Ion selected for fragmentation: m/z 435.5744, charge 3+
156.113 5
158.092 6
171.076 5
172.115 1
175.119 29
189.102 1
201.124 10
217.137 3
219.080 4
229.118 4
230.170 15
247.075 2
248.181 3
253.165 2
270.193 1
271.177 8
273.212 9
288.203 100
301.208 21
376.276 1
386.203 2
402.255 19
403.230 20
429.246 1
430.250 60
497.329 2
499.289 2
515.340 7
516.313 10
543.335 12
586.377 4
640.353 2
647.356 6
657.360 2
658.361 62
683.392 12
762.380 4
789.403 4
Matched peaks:
175.12  y1 +R
288.20  y2 +I
403.23  y3 +D
516.31  y4 +L
647.36  y5 +M
762.38  y6 +D
301.21  b1 +[TMT6plex]-A
430.25  b2 +E
543.34  b3 +I
658.36  b4 +D
789.40  b5 +M
158.09  y1-NH3
270.19  y2-H2O
271.18  y2-NH3
386.20  y3-NH3
499.29  y4-NH3
640.35  b4-H2O
273.21  a1
402.26  a2
515.34  a3
201.12  internal ID-CO
219.08  internal DM-CO
229.12  internal ID
247.08  internal DM
230.17  whole tag
Peptide call: [TMT6plex]-AEIDMLDIR
Match confidence: 99%
Chemical formula: C53[13C]4H98N13[15N]O18S; Monoisotopic mass: 1303.7009 Da; Error: +0.4 ppm; Backbone bonds with an ion: 8 of 8; Protein match: Annexin A4 (ANXA4, P09525); Organism: Homo sapiens; Neutral mass: 1303.701 Da; Order not fixed by the main ion series: none

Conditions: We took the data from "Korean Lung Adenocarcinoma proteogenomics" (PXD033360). The sample under study is from Homo sapiens. Recorded for this sample: material: lung tissue; clinical group: never-smoker lung adenocarcinoma without EGFR or ALK alteration; extract: tryptic peptides, high-pH reversed-phase fraction, global proteome; fraction: 3. Digestion enzyme: trypsin. The spectra come from Q Exactive, and fragmentation was by HCD.